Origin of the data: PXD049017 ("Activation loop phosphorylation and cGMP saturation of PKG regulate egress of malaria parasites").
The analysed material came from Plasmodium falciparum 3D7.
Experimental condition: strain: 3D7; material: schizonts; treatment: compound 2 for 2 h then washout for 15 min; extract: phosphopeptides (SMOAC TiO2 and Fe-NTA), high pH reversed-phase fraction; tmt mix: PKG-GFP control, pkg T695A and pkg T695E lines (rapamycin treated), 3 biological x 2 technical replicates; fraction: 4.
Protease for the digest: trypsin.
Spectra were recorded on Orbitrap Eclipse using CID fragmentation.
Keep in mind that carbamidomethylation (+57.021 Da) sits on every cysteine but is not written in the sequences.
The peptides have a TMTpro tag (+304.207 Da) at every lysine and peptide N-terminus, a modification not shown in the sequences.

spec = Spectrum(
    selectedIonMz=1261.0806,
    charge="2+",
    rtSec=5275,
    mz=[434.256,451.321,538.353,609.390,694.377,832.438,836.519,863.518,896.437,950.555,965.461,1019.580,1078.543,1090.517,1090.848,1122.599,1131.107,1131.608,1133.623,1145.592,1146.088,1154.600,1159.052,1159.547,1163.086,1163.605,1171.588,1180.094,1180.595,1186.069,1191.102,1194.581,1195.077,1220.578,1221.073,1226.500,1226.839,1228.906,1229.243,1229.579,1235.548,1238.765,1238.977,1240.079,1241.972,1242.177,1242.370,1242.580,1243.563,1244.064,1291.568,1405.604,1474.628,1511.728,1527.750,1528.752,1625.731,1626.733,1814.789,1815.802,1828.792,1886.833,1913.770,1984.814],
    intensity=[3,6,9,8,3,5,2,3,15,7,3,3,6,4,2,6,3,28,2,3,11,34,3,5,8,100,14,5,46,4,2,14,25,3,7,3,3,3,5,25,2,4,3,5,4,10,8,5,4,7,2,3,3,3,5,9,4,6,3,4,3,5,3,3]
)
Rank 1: EM[Oxidation]LSDS[Phospho]LNNS[Phospho]NNIASK
Confidence in the match: 0.90
Modified residues: oxidation on M2, phosphorylation on S6 and phosphorylation on S10 | Molecular formula: C85[13C]14H169N23[15N]4O42P2S | Monoisotopic mass: 2520.1465 Da | Protein match: Eukaryotic translation initiation factor 3 subunit C (PF3D7_1206200, Q8I5Y3) | Location: 555-570 | Neutral mass: 2520.147 Da
Annotated peaks: {"b_5": 896.437, "y_11-H3PO4 isotope": 1528.752, "y_2": 538.353, "y_3": 609.390, "y_6": 950.555, "y_1": 451.321, "y_11 isotope": 1626.733, "b_7-H3PO4": 1078.543, "b_5-CH4SO": 832.438, "y_11-H3PO4": 1527.750, "y_11": 1625.731, "b_13-H3PO4 isotope": 1815.802, "b_1": 434.256, "y_7-H3PO4": 1019.580, "b_6-H3PO4": 965.461, "b_13-H3PO4": 1814.789, "b_3": 694.377, "y_8-H3PO4": 1133.623, "y_5": 836.519}